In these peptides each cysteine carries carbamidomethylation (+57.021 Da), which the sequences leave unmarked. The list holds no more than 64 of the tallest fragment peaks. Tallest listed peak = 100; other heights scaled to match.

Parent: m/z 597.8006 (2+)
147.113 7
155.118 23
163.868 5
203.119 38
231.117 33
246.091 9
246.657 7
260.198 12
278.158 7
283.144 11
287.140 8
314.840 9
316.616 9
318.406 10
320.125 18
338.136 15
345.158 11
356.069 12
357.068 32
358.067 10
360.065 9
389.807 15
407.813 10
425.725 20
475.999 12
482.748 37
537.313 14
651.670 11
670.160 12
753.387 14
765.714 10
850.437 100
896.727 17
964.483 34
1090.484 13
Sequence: VMNPTDAYRK (confident)
Modified residues: none | Elemental formula: C51H83N15O16S | Calculated mass: 1193.5863 Da | Mass error: +0.3 ppm | Bond coverage: 5 of 9 | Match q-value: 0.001 | Precursor neutral mass: 1193.587 Da
Ion assignments:
850.437 y7
203.119 a2
482.748 y8++
964.483 y8
231.117 b2
425.725 y7++
537.313 y4
753.387 y6
345.158 b3
246.091 internal MN
147.113 y1

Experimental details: Taxon: Arabidopsis thaliana. The proteins were cleaved with trypsin.